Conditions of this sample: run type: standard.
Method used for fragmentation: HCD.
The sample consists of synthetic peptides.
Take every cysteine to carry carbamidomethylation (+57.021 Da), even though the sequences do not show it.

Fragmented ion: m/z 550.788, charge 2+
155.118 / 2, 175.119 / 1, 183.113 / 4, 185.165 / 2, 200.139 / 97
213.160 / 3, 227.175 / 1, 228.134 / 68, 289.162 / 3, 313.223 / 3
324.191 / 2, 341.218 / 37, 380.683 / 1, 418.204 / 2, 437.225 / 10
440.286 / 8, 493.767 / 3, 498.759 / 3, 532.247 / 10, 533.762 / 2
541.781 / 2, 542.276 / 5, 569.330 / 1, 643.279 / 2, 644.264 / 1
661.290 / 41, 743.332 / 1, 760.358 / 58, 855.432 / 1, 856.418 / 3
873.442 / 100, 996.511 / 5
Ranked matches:
  NILVENENR	99%
Mods: none; Calculated monoisotopic mass: 1099.5622 Da; Measured neutral mass: 1099.561 Da
Labelled peaks:
  175.119 y1
  185.165 LV-CO internal
  200.139 a2
  213.160 LV internal
  227.175 IL internal
  228.134 b2
  289.162 y2
  313.223 a3
  324.191 b3-NH3
  341.218 b3
  380.683 y6²⁺
  418.204 y3
  437.225 y7²⁺
  440.286 b4
  493.767 y8²⁺
  532.247 y4
  541.781 precursor-H2O²⁺
  542.276 precursor-NH3²⁺
  569.330 b5
  643.279 y5-H2O
  644.264 y5-NH3
  661.290 y5
  743.332 y6-NH3
  760.358 y6
  855.432 y7-H2O
  856.418 y7-NH3
  873.442 y7